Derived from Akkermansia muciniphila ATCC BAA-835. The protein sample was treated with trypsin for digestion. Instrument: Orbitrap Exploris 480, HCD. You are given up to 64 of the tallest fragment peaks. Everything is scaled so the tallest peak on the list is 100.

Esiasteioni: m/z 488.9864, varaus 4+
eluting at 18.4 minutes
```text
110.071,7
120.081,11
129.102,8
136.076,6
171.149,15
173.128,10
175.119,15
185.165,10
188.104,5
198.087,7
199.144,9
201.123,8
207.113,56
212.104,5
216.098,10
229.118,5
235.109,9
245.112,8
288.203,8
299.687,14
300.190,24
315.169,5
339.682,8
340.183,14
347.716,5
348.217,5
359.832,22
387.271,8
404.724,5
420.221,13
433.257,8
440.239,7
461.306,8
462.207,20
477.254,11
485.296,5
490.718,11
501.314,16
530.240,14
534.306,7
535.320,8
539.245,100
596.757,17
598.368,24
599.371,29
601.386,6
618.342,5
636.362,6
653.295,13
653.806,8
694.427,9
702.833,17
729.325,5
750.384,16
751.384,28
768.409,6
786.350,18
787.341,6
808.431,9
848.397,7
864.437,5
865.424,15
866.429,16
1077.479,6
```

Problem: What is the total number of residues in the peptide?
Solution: Peptide length = 19 residues.

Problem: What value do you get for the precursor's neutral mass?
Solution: It comes to 1951.916 Da, via (m/z − 1.00728) × 4.

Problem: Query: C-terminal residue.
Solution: R, that is, arginine.

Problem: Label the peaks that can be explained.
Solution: 175.119 = y1, 420.221 = y4, 729.325 = y7, 786.350 = y8, 462.207 = y9++, 490.718 = y10++, 1077.479 = y11, 539.245 = y11++, 359.832 = y11+++, 596.757 = y12++, 653.295 = y13++, 702.833 = y14++, 235.109 = b2, 530.240 = y11-H2O++, 207.113 = a2, 171.149 = int. VV-CO, 173.128 = int. TV-CO, 188.104 = int. NT-CO, 198.087 = int. NT-H2O, 199.144 = int. VV, 201.123 = int. TV, 216.098 = int. NT, 229.118 = int. ID, 300.190 = int. TVV, 110.071 = immonium H, 120.081 = immonium F

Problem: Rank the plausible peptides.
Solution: SFNTVVIDPGHGGHDSGTR
Probability correct: 99%
Likely also present: RLYTTDNPNVLR (3+, m/z 487.93): 288.203 = y2, 387.271 = y3, 433.257 = b3, 501.314 = y4, 534.306 = b4, 598.368 = y5